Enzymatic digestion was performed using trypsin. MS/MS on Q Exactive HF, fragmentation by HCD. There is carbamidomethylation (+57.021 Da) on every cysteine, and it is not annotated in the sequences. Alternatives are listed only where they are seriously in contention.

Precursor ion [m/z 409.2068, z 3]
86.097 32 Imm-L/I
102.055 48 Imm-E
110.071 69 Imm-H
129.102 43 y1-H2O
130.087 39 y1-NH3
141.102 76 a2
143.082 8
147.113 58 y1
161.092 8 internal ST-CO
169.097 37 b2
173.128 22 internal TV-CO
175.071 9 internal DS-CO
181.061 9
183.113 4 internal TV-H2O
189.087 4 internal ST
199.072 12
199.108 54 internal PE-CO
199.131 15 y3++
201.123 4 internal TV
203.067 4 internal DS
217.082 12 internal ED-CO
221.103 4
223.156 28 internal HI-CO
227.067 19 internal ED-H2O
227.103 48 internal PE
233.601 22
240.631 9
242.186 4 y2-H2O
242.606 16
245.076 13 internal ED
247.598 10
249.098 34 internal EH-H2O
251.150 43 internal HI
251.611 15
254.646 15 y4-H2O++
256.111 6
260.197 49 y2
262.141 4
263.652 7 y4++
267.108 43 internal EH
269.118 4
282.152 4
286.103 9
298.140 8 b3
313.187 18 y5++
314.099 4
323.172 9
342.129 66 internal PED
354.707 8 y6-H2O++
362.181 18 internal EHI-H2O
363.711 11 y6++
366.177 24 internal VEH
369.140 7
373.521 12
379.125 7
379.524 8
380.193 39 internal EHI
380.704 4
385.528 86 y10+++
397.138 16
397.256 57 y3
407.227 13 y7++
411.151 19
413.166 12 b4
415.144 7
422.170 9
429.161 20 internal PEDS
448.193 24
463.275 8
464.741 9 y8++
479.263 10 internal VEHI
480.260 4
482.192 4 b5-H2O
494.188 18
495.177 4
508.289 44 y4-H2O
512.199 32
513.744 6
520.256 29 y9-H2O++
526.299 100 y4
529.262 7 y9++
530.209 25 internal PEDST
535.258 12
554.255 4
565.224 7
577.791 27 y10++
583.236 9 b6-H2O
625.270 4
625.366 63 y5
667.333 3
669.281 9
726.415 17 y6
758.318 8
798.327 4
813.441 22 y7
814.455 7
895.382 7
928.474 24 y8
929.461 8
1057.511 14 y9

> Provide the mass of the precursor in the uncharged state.
Taking the proton mass 1.00728 off the m/z and then multiplying by 3 gives 1224.599 Da.

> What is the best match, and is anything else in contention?
APEDSTVEHIK
Estimated confidence: 99%